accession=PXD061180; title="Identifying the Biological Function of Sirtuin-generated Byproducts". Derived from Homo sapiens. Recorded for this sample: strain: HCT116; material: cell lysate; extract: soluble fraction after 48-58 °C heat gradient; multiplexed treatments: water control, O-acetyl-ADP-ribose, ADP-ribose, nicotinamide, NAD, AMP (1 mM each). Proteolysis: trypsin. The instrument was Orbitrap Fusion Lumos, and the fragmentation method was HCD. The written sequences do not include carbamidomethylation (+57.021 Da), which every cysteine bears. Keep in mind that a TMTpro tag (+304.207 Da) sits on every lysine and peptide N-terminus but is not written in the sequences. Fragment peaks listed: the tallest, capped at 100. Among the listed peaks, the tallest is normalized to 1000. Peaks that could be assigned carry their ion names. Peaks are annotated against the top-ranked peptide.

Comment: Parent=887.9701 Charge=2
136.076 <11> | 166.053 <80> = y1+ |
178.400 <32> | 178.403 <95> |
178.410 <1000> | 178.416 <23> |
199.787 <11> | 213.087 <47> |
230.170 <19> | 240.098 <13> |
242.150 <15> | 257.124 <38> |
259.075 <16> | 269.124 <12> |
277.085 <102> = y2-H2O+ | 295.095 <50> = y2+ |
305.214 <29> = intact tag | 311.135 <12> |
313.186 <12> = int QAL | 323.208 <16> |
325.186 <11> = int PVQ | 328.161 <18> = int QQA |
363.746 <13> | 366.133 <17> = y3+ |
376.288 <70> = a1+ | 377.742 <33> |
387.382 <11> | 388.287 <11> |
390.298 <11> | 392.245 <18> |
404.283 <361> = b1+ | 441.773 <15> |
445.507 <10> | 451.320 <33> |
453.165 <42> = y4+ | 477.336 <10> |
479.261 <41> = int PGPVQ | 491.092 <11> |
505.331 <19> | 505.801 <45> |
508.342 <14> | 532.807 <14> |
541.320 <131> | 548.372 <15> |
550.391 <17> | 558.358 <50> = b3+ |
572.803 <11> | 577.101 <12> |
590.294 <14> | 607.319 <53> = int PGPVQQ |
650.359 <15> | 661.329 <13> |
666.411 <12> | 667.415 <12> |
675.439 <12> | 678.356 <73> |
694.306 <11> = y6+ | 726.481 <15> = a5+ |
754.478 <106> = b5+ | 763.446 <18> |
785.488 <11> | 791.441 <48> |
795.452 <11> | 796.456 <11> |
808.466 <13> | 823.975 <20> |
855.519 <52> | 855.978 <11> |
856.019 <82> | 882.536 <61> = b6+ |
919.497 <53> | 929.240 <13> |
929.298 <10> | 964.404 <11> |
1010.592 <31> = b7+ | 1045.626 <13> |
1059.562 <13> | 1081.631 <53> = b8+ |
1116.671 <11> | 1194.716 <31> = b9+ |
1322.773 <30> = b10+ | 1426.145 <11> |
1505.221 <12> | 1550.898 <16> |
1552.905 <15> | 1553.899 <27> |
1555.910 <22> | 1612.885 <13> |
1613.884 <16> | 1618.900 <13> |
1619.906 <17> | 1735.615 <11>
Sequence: VPGPVQQALQSAEM(+15.99) (prob. 99%)
Mods: oxidation on M14
Elemental formula: C70[13C]7H128N18[15N]2O25S
Bond coverage: 11 of 13
Protein: Hypoxia up-regulated protein 1 (HYOU1, Q9Y4L1)
Position in protein: 359-372
Taxon: Homo sapiens
Specificity: one end was not made by the enzyme